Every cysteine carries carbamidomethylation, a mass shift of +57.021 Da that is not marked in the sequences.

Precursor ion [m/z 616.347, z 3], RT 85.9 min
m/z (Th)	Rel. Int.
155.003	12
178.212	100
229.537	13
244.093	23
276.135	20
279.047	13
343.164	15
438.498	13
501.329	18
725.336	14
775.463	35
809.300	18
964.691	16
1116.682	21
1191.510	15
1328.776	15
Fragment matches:
mz,ion
276.14,b2
343.16,internal-DQV
501.33,y8^2+
775.46,y6
1116.68,y9
Sequence: FQDQVLDLLK(gg)TSVVK (60%); else FQDQVLDLLKTSVVK(gg) (30%)
These differ only in where the modification sits.
Protein match: Fanconi anemia group I protein (FANCI, Q9NVI1); Location: 322-336; Organism: Homo sapiens

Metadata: The sample originates from Homo sapiens. The sample: strain: HEK293T; material: cells; extract: K-ε-GG ubiquitin remnant peptide enrichment. Cleaved with trypsin. Instrument: Orbitrap Fusion Lumos, HCD.